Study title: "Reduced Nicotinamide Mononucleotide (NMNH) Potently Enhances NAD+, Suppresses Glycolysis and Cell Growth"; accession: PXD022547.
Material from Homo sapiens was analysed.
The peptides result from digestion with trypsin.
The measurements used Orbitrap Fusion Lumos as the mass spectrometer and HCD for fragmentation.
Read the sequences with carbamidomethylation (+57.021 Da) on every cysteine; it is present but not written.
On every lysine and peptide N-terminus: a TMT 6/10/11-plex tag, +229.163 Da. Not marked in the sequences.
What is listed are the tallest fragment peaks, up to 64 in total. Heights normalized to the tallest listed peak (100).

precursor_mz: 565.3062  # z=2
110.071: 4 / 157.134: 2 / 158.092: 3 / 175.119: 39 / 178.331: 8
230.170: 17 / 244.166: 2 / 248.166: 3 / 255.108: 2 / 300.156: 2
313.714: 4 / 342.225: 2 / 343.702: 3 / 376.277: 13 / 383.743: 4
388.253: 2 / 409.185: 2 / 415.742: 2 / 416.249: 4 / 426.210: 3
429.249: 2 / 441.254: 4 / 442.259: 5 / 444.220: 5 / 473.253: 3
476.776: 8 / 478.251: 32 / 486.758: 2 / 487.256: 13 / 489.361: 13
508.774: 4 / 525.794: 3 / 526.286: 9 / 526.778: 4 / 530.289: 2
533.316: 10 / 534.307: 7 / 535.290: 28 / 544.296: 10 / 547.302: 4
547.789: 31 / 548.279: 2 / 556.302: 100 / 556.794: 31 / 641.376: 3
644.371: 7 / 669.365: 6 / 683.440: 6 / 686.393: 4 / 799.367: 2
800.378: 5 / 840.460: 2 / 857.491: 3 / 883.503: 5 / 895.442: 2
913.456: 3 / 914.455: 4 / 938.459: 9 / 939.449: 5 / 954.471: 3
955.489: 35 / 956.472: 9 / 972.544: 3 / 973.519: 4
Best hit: WNRPGDR
Certainty: very likely, 90%
Could also be: n/a
Modified residues: only the fixed ones | Precursor error: -1.1 ppm | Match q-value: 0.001 | Observed mass: 1128.598 Da
Fragment ions: {"y1-NH3": 158.092, "y1": 175.119, "intact tag": 230.170, "a1": 388.253, "b1": 416.249, "y4-H2O": 426.210, "y4": 444.220, "b6++": 478.251, "b2": 530.289, "precursor-H2O++": 556.302, "precursor-NH3++": 556.794, "b3-NH3": 669.365, "b3": 686.393, "b5": 840.460, "b6-NH3": 938.459, "b6": 955.489}